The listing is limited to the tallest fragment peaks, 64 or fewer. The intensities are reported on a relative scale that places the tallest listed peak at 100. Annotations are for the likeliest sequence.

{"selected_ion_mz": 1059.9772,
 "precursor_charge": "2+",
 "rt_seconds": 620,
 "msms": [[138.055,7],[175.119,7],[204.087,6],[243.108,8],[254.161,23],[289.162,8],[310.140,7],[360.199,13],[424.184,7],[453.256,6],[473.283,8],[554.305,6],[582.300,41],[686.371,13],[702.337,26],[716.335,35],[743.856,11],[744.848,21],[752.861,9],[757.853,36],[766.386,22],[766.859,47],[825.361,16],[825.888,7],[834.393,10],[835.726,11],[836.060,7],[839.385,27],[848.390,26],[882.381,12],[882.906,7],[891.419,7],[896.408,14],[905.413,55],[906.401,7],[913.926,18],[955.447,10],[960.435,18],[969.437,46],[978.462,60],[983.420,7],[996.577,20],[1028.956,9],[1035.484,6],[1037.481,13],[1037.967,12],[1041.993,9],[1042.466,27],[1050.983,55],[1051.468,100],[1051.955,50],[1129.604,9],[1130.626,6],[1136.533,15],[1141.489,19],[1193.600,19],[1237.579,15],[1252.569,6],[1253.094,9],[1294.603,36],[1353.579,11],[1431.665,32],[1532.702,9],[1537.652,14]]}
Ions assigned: internal NQ (243.108), b2 (254.161), y2 (310.140), y3 (424.184), b5 (453.256), a6 (554.305), b6 (582.300), b15^2+ (716.335), b16-18^2+ (757.853), b8 (766.386), b16^2+ (766.859), y6 (825.361), b17-18^2+ (839.385), b17^2+ (848.390), y7 (882.381), b18-18^2+ (896.408), b18^2+ (905.413), b19^2+ (969.437), b10 (978.462), y8 (983.420), b11 (1035.484), precursor-18^2+ (1050.983), precursor-17^2+ (1051.468), b12 (1136.533), y10 (1141.489), b13 (1237.579), b14 (1294.603), y12 (1353.579), b15 (1431.665), b16 (1532.702), y14 (1537.652)
Peptide: RPGAAEPSPDGTTGHTYNQY
Chance of being right: 0.99
Not ruled out: none found
Molecular formula: C90H131N27O33; Theoretical neutral mass: 2117.9403 Da; Error: -0.2 ppm; Share of listed intensity explained: 66%; Bonds covered: 14 of 19; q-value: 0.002; Peptide ends: one end was not made by the enzyme; Order taken from the database: R1-P2, G3-A5, P7-S8, P9-D10

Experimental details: Recorded for this sample: strain: H9c2. Protease used: trypsin. Fragmented using HCD.